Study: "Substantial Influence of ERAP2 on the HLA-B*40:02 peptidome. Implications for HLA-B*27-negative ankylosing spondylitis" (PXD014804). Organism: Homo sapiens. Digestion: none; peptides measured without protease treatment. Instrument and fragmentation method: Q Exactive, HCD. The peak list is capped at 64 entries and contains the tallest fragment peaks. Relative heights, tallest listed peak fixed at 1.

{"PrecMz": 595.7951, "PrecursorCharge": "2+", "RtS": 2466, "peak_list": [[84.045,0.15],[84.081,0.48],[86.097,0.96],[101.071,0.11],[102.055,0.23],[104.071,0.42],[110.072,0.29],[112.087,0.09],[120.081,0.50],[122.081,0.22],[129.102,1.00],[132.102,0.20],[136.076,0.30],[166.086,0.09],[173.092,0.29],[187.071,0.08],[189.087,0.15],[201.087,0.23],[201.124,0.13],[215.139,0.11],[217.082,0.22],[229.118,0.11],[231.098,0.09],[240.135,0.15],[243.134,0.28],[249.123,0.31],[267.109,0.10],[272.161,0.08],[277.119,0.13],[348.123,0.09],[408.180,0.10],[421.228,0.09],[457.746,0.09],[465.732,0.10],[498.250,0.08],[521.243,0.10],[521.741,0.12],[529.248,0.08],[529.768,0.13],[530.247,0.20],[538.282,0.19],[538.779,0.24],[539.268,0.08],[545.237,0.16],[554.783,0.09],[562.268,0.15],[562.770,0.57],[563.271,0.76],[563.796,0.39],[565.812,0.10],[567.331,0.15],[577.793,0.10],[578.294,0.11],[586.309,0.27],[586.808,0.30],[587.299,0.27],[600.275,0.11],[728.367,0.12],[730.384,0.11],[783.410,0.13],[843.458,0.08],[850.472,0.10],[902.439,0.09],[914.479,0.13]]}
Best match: FEKQLHM[Oxidation]EL, probable
Molecular formula: C53H83N13O16S | Theoretical neutral mass: 1189.5801 Da | Precursor error: -3.8 ppm | Bonds covered: 5 of 8 | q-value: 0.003 | Protein's organism: Homo sapiens | Precursor neutral mass: 1189.576 Da
Assignments:
* 132.102 = y1
* 408.180 = y3
* 545.237 = y4
* 914.479 = y7
* 457.746 = y7(2+)
* 277.119 = b2
* 783.410 = b6
* 465.732 = b7(2+)
* 530.247 = b8(2+)
* 243.134 = y2-18
* 521.243 = b8-18(2+)
* 521.741 = b8-17(2+)
* 249.123 = a2
* 563.796 = p-64(2+)
* 84.045 = immonium E-18
* 84.081 = immonium K-17
* 86.097 = immonium L/I
* 101.071 = immonium Q
* 102.055 = immonium E
* 110.072 = immonium H
* 120.081 = immonium F